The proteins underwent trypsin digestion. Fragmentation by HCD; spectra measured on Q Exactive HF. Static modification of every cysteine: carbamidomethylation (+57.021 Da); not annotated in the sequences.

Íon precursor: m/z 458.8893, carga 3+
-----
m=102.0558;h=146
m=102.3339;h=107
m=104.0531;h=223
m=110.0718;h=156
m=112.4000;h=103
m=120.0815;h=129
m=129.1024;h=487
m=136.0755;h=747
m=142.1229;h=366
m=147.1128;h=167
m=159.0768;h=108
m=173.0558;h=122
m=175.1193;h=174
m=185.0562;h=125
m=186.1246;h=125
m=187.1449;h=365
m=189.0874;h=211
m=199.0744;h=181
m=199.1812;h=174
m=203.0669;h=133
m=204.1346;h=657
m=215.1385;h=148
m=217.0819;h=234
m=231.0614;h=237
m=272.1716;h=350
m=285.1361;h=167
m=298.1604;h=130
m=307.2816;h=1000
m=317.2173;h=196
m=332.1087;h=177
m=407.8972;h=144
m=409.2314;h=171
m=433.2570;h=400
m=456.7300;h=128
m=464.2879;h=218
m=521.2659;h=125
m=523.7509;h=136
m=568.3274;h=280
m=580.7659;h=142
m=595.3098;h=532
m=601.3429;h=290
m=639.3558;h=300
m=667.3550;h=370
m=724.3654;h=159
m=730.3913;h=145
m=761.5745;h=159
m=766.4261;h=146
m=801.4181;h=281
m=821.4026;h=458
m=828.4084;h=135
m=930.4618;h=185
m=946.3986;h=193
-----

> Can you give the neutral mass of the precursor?
Evaluating 3 × (m/z − 1.00728) gives 1373.646 Da.

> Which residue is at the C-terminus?
K (lysine).

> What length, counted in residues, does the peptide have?
The peptide has 12 residues.

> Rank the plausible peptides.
{"LTDDEAEHFLGK": "confident, 99%"}

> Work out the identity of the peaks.
204.1346 -> y2 | 129.1024 -> y1-18 | 187.1449 -> a2 | 601.3429 -> y5 | 801.4181 -> y7 | 464.2879 -> y4 | 317.2173 -> y3 | 930.4618 -> y8 | 332.1087 -> int. TDD | 147.1128 -> y1 | 110.0718 -> imm H | 215.1385 -> b2 | 102.0558 -> imm E | 730.3913 -> y6 | 580.7659 -> y10^2 | 120.0815 -> imm F | 456.7300 -> y8-18^2 | 186.1246 -> y2-18

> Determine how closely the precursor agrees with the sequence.
The deviation from the calculated m/z of 458.8894 is -0.2 ppm.